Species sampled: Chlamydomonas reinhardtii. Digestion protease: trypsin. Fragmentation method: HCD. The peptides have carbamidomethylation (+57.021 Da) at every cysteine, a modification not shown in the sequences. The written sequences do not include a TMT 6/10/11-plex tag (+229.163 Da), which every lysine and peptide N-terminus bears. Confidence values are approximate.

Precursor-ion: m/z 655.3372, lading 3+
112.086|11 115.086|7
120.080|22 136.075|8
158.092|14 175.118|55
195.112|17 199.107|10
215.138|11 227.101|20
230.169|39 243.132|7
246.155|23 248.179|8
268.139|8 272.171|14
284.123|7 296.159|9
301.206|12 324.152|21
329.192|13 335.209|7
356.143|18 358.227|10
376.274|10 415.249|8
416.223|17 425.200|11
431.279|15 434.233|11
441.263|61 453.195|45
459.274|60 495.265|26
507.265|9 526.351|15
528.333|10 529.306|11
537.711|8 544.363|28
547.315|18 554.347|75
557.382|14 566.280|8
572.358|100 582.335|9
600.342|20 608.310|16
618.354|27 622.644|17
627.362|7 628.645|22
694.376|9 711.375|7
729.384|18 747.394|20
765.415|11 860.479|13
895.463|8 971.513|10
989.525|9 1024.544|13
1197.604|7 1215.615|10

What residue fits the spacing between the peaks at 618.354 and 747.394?
The gap amounts to 129.040; the matching residue is glutamate (E) at residue mass 129.043.

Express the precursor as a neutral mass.
1962.990 Da, from (m/z − 1.00728) × 3.

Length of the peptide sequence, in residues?
It has 16 residues.

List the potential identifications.
AGT[Phospho]IPPEELEALSTAR (0.85); else AGTIPPEELEALST[Phospho]AR (0.10)
The site of the modification is ambiguous.

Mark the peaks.
554.35 is b4-H3PO4, 441.26 is b3-H3PO4, 175.12 is y1, 453.20 is int(PPEE), 230.17 is intact tag, 618.35 is y6, 495.27 is y9^2, 246.16 is y2, 324.15 is int(PPE), 747.39 is y7, 600.34 is y6-H2O, 227.10 is int(PE), 729.38 is y7-H2O, 547.32 is y5, 356.14 is int(PEE), 195.11 is int(PP), 416.22 is y4-H2O, 608.31 is y11^2, 158.09 is y1-NH3, 860.48 is y8, 329.19 is y3-H2O, 301.21 is b1, 434.23 is y4, 215.14 is int(EL-CO), 529.31 is y5-H2O, 112.09 is imm R-NH3, 199.11 is int(PE-CO), 971.51 is y9-H2O, 358.23 is b2, 1215.62 is y11, 989.53 is y9, 566.28 is int(PPEEL), 1197.60 is y11-H2O, 243.13 is int(EL)

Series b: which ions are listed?
b1 and b2.

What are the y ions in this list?
y1, y2, y4, y5, y6, y7, y8, y9 and y11.

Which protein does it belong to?
Uncharacterized protein (CHLRE_13g562250v5, A0A2K3CZ11), residues 1207 to 1222.

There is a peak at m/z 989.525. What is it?
The ion y9 gives the peak at m/z 989.525; it corresponds to the last 9 residues (ELEALSTAR), charge 1+.